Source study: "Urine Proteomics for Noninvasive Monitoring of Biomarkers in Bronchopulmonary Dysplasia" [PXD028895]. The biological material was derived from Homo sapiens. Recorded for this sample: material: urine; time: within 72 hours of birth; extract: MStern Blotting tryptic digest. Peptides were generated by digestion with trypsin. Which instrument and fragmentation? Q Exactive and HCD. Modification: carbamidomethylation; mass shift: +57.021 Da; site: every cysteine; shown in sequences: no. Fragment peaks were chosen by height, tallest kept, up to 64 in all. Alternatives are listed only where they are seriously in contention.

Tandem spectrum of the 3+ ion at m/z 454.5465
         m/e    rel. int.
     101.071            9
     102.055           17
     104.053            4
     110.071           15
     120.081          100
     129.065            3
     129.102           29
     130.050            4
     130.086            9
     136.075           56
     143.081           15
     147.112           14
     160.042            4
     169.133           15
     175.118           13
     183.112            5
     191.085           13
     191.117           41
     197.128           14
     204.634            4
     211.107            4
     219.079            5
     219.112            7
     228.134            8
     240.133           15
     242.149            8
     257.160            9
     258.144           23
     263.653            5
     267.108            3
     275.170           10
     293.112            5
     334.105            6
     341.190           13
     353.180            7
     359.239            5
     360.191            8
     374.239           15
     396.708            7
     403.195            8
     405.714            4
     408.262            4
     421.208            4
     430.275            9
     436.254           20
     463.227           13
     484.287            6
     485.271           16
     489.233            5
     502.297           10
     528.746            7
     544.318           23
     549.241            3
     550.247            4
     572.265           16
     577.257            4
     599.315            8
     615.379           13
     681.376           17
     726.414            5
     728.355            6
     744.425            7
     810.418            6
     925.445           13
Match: AFSMDEHNAALR
Certainty: 99%
PTMs: none | Chemical formula: C57H88N18O19S | Mass error: -1.3 ppm | Explained intensity: 48% | Bond coverage: 9 of 11 | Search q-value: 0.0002 | Organism: Homo sapiens | Precursor neutral mass: 1360.618 Da
Peak identities: imm(F) at 120.08, a2 at 191.12, y5 at 544.32, imm(E) at 102.06, y6 at 681.38, y10++ at 572.27, internal AA at 143.08, imm(H) at 110.07, y8 at 925.45, y6++ at 341.19, internal SM-CO at 191.09, y1 at 175.12, y8++ at 463.23, y4 at 430.28, b2 at 219.11, y9++ at 528.75, y7-H2O++ at 396.71, y7 at 810.42, internal SMD at 334.11, internal SM at 219.08, y3 at 359.24, y7++ at 405.71, imm(M) at 104.05, internal EH at 267.11